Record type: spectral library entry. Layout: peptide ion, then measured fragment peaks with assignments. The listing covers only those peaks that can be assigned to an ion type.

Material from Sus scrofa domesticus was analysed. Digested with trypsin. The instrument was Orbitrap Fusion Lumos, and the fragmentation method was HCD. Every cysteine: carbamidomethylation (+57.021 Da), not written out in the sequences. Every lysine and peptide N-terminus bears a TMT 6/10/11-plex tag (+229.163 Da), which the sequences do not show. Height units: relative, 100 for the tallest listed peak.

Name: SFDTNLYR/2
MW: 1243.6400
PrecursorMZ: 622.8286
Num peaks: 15
136.076 20 imm Y
158.092 11 y1-NH3
175.119 43 y1
230.170 100 cleaved tag
317.202 10 b1
321.155 13 y2-NH3
338.182 6 y2
464.271 9 b2
579.297 48 b3
666.356 43 y5
680.345 18 b4
766.393 13 a5
794.387 53 b5
879.476 8 a6
907.471 9 b6
Estimated confidence: almost certain

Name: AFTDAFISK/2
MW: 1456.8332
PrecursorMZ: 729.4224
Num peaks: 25
120.081 10 imm F
230.170 100 cleaved tag
273.212 21 a1
288.118 6 internal TDA
301.207 35 b1
364.150 4 internal FTD
376.275 27 y1
420.280 10 a2
435.187 6 internal FTDA
448.276 17 b2
463.307 32 y2
521.328 4 a3
549.323 8 b3
576.392 13 y3
646.340 4 b4-H2O
664.350 67 b4
707.393 4 a5
723.459 10 y4
735.387 40 b5
794.496 14 y5
854.460 19 a6
882.455 30 b6
909.523 7 y6
995.538 9 b7
1010.570 5 y7
Estimated confidence: almost certain

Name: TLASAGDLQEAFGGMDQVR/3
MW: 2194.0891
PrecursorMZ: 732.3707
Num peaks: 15
120.081 20 imm F
175.119 15 y1
230.170 87 cleaved tag
262.118 13 internal FGG
402.246 15 y3
444.303 10 b2
515.340 18 b3
602.372 19 b4
705.335 9 y6
762.356 32 y7
845.457 100 b7
909.424 26 y8
958.540 15 b8
980.461 18 y9
1109.504 10 y10
Estimated confidence: almost certain

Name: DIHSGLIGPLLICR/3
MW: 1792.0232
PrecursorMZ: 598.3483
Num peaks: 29
110.071 41 imm H
175.119 26 y1
183.149 13 internal PL-CO
211.144 12 internal PL
230.170 47 cleaved tag
268.165 20 internal IGP
298.173 44 b3^2+
318.123 17 y2-NH3
324.228 14 internal PLL
332.684 38 b4-H2O^2+
335.149 9 y2
341.689 44 b4^2+
345.197 64 b1
361.195 100 b5-H2O^2+
370.200 89 b5^2+
381.249 13 internal LIGP
426.742 12 b6^2+
430.286 25 a2
448.233 18 y3
458.281 78 b2
561.317 28 y4
595.340 24 b3
674.401 20 y5
739.393 27 b5
771.454 35 y6
824.482 11 a6
828.475 82 y7
852.477 11 b6
941.559 29 y8
Estimated confidence: almost certain

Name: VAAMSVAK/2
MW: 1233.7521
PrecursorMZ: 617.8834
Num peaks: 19
230.170 100 cleaved tag
301.243 19 a1
329.238 20 b1
372.281 4 a2
376.275 26 y1
400.276 19 b2
447.312 18 y2
471.313 20 b3
546.381 5 y3
602.353 11 b4
633.413 9 y4
671.374 6 b5-H2O
689.384 18 b5
764.452 5 y5
770.441 4 b6-H2O
788.452 4 b6
835.488 5 y6
859.490 4 b7
906.526 11 y7
Estimated confidence: almost certain